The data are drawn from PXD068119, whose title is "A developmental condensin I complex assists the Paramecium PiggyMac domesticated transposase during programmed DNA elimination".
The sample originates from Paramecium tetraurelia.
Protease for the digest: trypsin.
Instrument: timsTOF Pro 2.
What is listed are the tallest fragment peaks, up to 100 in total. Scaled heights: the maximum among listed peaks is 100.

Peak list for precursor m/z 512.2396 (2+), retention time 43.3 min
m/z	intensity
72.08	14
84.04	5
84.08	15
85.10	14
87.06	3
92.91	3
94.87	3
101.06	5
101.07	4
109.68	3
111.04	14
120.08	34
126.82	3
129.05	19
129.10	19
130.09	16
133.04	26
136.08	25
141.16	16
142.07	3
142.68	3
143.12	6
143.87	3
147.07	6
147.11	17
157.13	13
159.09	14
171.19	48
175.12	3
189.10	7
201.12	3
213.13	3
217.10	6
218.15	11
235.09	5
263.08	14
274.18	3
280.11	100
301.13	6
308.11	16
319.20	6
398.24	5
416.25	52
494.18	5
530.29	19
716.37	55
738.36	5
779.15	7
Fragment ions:
147.11	y1 +K
218.15	y2 +A
319.20	y3 +T
416.25	y4 +P
530.29	y5 +N
716.37	y6 +W
308.11	b2 +C(cam)F
494.18	b3 +W
129.10	y1-H2O
130.09	y1-NH3
201.12	y2-NH3
398.24	y4-H2O
133.04	a1
280.11	a2
301.13	internal WN
84.08	immonium K-NH3
87.06	immonium N
120.08	immonium F
159.09	immonium W
Top candidate: C(cam)FWNPTAK - secure, 99%
Modified residues: carbamidomethylation on C1; Formula: C47H66N12O12S; Calculated mass: 1022.4644 Da; Precursor mass error: +0.3 ppm; Bonds covered: 6 of 7; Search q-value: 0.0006; Neutral mass: 1022.465 Da